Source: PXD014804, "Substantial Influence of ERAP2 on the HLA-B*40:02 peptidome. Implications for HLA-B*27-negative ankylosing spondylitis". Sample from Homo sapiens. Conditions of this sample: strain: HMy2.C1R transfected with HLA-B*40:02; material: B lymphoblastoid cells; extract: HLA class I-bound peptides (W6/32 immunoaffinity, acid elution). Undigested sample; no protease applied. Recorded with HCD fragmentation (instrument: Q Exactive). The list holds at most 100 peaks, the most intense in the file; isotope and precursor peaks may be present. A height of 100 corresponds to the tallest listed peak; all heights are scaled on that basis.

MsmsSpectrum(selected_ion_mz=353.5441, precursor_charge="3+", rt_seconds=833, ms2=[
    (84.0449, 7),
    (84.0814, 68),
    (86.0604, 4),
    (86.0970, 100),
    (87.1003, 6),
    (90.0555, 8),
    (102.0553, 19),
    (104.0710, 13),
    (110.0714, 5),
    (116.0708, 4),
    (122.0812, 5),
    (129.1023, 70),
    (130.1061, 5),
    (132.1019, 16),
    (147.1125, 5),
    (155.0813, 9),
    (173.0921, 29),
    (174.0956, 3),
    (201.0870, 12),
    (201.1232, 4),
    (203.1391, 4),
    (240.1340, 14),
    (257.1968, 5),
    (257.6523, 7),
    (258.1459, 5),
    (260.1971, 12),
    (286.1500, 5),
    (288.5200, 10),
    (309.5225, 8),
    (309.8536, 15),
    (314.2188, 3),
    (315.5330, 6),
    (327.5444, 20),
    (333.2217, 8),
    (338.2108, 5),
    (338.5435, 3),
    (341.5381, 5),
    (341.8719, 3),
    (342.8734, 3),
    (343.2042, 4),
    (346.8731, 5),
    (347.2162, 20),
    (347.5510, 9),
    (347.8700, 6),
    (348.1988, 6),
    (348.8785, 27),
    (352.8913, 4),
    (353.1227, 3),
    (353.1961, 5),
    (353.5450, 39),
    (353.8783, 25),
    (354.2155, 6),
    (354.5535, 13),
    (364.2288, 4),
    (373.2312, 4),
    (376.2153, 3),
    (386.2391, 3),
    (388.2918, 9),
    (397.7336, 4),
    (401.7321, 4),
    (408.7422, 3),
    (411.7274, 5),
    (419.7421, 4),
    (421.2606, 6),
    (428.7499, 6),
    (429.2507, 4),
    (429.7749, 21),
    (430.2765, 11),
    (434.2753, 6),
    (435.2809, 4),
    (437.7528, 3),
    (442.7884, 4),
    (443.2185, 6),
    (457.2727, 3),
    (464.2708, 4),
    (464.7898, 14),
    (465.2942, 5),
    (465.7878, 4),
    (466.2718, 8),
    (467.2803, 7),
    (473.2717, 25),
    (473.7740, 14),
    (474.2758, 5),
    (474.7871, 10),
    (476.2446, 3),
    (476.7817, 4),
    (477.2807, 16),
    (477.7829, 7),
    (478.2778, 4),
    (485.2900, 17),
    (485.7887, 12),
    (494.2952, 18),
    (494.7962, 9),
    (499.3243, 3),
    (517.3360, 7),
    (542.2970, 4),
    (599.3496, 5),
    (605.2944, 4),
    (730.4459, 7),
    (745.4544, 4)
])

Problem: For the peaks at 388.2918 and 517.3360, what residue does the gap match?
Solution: gap=129.0442; residue=glutamate (E); residue mass=129.0426

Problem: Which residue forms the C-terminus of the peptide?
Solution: L/I = leucine or isoleucine.

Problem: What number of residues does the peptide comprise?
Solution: Peptide length = 9 residues.

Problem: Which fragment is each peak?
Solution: y(1) 132.1019, y(2) 260.1971, y(3) 388.2918, y(4) 517.3360, y(6) 730.4459, y(7)++ 429.7749, y(8)++ 494.2952, b(2) 201.0870, b(5) 542.2970, b(8)++ 464.2708, y(4)-H2O 499.3243, y(7)-NH3++ 421.2606, y(8)-H2O++ 485.2900, a(2) 173.0921, precursor-NH3+++ 347.8700, precursor+++ 353.5450, int(EKK) 386.2391, immonium E-H2O 84.0449, immonium K-NH3 84.0814, immonium L/I 86.0970, immonium E 102.0553, immonium L/I isotope 87.1003, a(2) isotope 174.0956, precursor+++ isotope 353.8783, precursor+++ 2nd isotope 354.2155, y(7)++ isotope 430.2765, y(8)-H2O++ isotope 485.7887, y(8)++ isotope 494.7962

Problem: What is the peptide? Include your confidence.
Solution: AEKNVEKKI - confident

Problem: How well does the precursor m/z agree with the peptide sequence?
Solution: Theoretical m/z = 353.5450, thus error = -2.5 ppm.

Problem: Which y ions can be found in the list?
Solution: y1, y2, y3, y4, y6, y7 and y8.

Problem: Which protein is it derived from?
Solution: Large ribosomal subunit protein uL13 (RPL13A, P40429), residues 181 to 189.